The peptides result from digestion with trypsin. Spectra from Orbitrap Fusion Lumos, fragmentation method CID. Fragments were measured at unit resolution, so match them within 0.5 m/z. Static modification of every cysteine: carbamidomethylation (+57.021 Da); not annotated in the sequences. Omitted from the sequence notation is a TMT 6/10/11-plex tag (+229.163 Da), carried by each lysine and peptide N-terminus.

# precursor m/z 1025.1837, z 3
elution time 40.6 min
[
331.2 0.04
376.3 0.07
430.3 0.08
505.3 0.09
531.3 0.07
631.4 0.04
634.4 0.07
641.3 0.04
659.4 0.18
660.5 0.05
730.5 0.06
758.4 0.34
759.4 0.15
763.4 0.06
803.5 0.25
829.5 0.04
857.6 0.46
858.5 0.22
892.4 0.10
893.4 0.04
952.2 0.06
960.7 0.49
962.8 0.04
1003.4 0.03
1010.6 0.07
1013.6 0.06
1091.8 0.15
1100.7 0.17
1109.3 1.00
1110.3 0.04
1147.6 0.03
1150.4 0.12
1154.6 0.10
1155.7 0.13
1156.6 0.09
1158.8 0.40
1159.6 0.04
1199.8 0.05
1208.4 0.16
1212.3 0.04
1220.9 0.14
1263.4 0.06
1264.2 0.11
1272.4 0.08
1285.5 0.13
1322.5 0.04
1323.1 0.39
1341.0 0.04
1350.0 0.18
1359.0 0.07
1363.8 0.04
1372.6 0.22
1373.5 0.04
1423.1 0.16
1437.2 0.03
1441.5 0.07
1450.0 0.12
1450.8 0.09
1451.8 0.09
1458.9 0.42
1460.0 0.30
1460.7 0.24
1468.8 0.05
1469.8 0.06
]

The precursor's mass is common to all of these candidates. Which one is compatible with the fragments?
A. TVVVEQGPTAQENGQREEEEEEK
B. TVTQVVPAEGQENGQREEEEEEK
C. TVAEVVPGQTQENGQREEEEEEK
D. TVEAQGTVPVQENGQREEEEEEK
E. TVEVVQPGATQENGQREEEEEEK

B = TVTQVVPAEGQENGQREEEEEEK. b and y ions matched: 19 for A, 28 for B, 19 for C, 20 for D and 21 for E.

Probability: 0.99
Explained peaks: 331.2 b1 | 376.3 y1 | 430.3 b2 | 505.3 y2 | 531.3 b3 | 631.4 a4 | 634.4 y3 | 641.3 b4-H2O | 659.4 b4 | 660.5 b4 isotope | 730.5 a5 | 758.4 b5 | 759.4 b5 isotope | 763.4 y4 | 803.5 y11++ | 829.5 a6 | 857.6 b6 | 858.5 b6 isotope | 892.4 y5 | 893.4 y5 isotope | 960.7 y14++ | 962.8 b16++ | 1003.4 y6-H2O | 1091.8 b18++ | 1109.3 y17++ | 1150.4 y7 | 1154.6 b9 | 1158.8 y18++ | 1208.4 y19++ | 1220.9 b20++ | 1272.4 y20++ | 1285.5 b21++ | 1323.1 y21++ | 1350.0 b22++ | 1372.6 y22++ | 1468.8 b12